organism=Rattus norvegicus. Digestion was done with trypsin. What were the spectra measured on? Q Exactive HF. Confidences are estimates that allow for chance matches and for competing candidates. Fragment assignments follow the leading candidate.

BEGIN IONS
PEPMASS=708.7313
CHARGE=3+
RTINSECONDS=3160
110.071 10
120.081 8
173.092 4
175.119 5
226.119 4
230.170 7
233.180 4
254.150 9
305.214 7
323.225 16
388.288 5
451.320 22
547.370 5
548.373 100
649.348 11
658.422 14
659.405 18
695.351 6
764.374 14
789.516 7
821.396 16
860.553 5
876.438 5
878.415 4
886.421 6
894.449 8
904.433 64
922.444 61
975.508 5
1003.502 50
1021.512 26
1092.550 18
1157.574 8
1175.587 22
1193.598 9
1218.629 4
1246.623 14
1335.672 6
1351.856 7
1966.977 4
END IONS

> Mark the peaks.
y(1) +K(tmtpro) at 451.32; y(2) +P at 548.37; y(4) +IQ at 789.52; y(5) +A at 860.55; b(4) at 649.35; b(5) +N(deam) at 764.37; b(6) +G at 821.40; b(7) +T at 922.44; b(8) +V at 1021.51; b(9) +A at 1092.55; b(10) +T at 1193.60; b(12) +AA at 1335.67; y(3)-H2O at 658.42; y(3)-NH3 at 659.41; b(7)-H2O at 904.43; b(8)-H2O at 1003.50; b(10)-H2O at 1175.59; b(11)-H2O at 1246.62; a(7) at 894.45; int. AT at 173.09; int. QP at 226.12; cleaved tag at 305.21

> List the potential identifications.
(tmtpro)-SEGAN(deam)GTVATAAIQPK(tmtpro)
Confidence: very strong, 99%

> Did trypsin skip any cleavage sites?
Zero.

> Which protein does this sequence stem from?
SH3 domain-containing kinase-binding protein 1 (Sh3kbp1, Q925Q9), residues 237 to 252.